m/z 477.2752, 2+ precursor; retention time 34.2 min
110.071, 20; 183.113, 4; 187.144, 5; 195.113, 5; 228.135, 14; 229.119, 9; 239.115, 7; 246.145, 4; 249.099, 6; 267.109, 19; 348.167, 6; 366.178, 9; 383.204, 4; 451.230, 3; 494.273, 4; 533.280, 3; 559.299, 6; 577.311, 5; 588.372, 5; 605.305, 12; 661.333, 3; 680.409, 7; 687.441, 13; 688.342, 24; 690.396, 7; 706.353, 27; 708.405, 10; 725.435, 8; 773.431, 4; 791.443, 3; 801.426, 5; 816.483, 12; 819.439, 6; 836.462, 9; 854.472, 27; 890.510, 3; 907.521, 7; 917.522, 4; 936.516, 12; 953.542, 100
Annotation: 246.145 y2, 588.372 y5, 687.441 y6, 816.483 y7, 267.109 b2, 366.178 b3, 494.273 b4, 708.405 b6, 836.462 b7, 228.135 y2-H2O, 229.119 y2-NH3, 249.099 b2-H2O, 348.167 b3-H2O, 577.311 b5-H2O, 690.396 b6-H2O, 819.439 b7-NH3, 239.115 a2, 680.409 a6, 953.542 precursor, 110.071 immonium H
First choice: HEVKTLQV (confidence 0.99)
Modified residues: none; Elemental formula: C42H72N12O13; Theoretical neutral mass: 952.5342 Da; Mass error: +1.7 ppm; Explained intensity: 62%; Bonds covered: 6 of 7; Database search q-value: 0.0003; Taxon: Homo sapiens; Order not shown by the fragments: T5-L6

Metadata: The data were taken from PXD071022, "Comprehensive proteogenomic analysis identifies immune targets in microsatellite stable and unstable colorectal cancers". The origin of the sample is Homo sapiens. Sample conditions: material: primary tumor tissue (large intestine); clinical group: mucinous adenocarcinoma; extract: HLA class I peptides (W6/32 immunoprecipitation). Was there a digestion step? No, the peptides were measured without protease treatment. The mass spectrometer was Orbitrap Ascend.